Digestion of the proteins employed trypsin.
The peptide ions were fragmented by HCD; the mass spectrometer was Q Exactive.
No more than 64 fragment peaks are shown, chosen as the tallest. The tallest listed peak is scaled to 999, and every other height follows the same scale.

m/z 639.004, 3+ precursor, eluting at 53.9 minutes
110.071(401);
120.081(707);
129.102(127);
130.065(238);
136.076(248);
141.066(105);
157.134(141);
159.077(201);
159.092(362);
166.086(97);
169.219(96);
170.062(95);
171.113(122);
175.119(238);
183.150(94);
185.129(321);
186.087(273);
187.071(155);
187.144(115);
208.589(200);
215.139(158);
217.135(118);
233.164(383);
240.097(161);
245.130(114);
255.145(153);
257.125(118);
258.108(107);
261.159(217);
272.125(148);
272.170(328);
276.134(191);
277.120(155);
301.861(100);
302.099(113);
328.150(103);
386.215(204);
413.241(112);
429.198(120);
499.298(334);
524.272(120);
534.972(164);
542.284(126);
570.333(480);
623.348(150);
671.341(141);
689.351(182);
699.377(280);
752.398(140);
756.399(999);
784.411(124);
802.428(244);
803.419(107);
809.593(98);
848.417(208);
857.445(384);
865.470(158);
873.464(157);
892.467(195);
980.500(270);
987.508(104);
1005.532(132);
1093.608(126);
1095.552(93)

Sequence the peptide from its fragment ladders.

The precursor m/z of 639.004 at charge 3+ translates to a neutral mass of 1913.990 Da.

y series, read from the C-terminus, starting from water plus a proton (19.018):
y1 175.119: +156.101 = R
y2 272.170: +97.051 = P
y3 386.215: +114.045 = N
y4 499.298: +113.083 = L/I
y5 570.333: +71.035 = A
y6 699.377: +129.044 = E
y7 756.399: +57.022 = G
y8 857.445: +101.046 = T
Intact peptide (MH+) less the final y ion: 1057.55 = a stretch that the mass alone does not identify

The b ladder begins at 1.007 (a proton) and is read from the N-terminus:
b2 245.130: +244.123 = possibly F + P, or L/I + M (order not shown)
b ion 689.351: +444.221 = a stretch that the mass alone does not identify
b ion 802.428: +113.077 = L/I
b ion 873.464: +71.036 = A
b ion 987.508: +114.044 = N

From b 987.508, y 857.445 and the neutral mass: 71.05 = A

Sequence with mass gaps: <244.123><444.221>LANATGEALNPR. L stands for leucine or isoleucine, which have the same mass.

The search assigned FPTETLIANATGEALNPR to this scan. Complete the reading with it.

- FP: calculated 244.121, observed 244.123
- TETL: calculated 444.222, observed 444.221
Whole peptide: calculated 1913.985 Da, measured 1913.990.

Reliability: firm, 99%
Fragment ions:
120.081,imm. F
141.066,int(TG-H2O)
157.134,int(IA-CO)
159.077,int(TG)
175.119,y1
185.129,int(IA)
186.087,int(AN)
187.071,int(GE)
187.144,int(TL-CO)
215.139,int(TL)
217.135,a2
240.097,int(GEA-H2O)
245.130,b2
255.145,y2-NH3
257.125,int(ANA)
258.108,int(GEA)
272.170,y2
328.150,int(PTE)
386.215,y3
429.198,int(PTET)
499.298,y4
542.284,int(PTETL)
570.333,y5
671.341,b6-H2O
689.351,b6
699.377,y6
756.399,y7
784.411,b7-H2O
802.428,b7
857.445,y8
873.464,b8
987.508,b9
1095.552,y11-H2O